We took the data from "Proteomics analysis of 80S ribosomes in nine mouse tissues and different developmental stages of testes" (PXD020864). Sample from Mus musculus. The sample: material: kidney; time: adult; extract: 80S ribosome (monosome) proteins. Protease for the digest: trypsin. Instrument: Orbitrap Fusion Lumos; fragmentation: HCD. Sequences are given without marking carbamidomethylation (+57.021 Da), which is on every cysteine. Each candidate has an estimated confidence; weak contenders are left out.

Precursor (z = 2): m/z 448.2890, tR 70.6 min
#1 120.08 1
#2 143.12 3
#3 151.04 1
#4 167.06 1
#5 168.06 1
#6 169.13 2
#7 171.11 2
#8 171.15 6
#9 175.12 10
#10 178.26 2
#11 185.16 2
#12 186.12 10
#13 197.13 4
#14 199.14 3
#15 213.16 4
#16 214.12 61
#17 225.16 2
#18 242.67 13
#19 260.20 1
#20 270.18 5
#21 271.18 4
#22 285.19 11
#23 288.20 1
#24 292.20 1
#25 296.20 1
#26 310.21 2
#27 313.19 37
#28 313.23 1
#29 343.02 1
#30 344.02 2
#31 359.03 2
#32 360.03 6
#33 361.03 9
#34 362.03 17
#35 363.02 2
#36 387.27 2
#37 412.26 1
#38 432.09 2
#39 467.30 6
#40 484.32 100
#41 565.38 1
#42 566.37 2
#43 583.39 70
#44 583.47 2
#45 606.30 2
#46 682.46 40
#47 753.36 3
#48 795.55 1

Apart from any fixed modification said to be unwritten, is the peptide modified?
Yes. To be listed: carbamylation on the N-terminus.

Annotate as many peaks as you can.
175.12  y1+
288.20  y2+
387.27  y3+
484.32  y4+
242.67  y4++
583.39  y5+
292.20  y5++
682.46  y6+
795.55  y7+
214.12  b2+
313.19  b3+
412.26  b4+
271.18  y2-NH3+
467.30  y4-NH3+
566.37  y5-NH3+
186.12  a2+
285.19  a3+
169.13  int(VP-CO)
171.15  int(VV-CO)
185.16  int(LV-CO)
197.13  int(VP)
199.14  int(VV)
213.16  int(LV)
296.20  int(VVP)
310.21  int(PVI)

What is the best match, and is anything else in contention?
(carb)-GLVVPVIR
Estimated probability: 90%

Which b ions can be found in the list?
b2, b3 and b4.

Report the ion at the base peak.
The identity of the m/z 484.32 peak is y4+: the last 4 residues (PVIR), charge 1+.

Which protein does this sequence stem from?
Dihydrolipoyllysine-residue succinyltransferase component of 2-oxoglutarate dehydrogenase complex, mitochondrial (Dlst, Q9D2G2), residues 327 to 334.

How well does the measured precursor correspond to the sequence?
The calculated m/z is 448.2898, so the error is -1.8 ppm.